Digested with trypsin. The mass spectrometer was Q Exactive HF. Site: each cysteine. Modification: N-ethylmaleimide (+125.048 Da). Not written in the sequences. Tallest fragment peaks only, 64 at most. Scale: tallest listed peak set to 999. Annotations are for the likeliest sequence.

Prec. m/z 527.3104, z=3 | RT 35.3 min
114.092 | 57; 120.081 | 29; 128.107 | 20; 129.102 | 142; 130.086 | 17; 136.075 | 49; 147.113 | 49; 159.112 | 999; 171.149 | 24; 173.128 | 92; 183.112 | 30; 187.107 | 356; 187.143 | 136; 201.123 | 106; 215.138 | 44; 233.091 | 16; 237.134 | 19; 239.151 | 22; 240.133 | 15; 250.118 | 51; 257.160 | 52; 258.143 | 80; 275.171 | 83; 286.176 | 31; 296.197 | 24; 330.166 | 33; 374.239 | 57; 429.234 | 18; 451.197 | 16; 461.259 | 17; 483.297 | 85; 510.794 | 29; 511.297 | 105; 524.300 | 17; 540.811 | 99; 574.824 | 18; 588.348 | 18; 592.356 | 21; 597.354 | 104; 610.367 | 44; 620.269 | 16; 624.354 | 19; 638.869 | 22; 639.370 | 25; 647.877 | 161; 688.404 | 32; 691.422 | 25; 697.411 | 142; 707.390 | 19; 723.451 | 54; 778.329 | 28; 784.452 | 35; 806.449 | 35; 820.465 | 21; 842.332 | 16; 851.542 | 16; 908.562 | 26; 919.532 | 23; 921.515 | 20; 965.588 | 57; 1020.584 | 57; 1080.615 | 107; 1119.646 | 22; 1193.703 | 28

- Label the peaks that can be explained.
  - y1-H2O, 129.102
- y1-NH3, 130.086
- y1, 147.113
- a2, 159.112
- internal-VT-CO, 173.128
- internal-VT-H2O, 183.112
- b2, 187.107
- internal-TL-CO, 187.143
- internal-VT, 201.123
- internal-TL, 215.138
- internal-VH, 237.134
- y2-H2O, 257.160
- y2-NH3, 258.143
- y2, 275.171
- b3, 286.176
- internal-TLD, 330.166
- y3, 374.239
- internal-VTLD, 429.234
- y9++, 483.297
- y4, 511.297
- y10++, 540.811
- y11-H2O++, 588.348
- y11++, 597.354
- y5, 610.367
- y12-H2O++, 638.869
- y12-H2O++ 13C, 639.370
- y12++, 647.877
- y13-H2O++, 688.404
- y13++, 697.411
- y6, 723.451
- y7, 851.542
- y8, 908.562
- y9, 965.588
- y10, 1080.615
- y11, 1193.703

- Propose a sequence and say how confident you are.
  SVVTLDGGKLVHVQK
Posterior probability: 99%

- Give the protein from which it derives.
  Fatty acid-binding protein, heart (Fabp3, P07483), residues 83 to 97.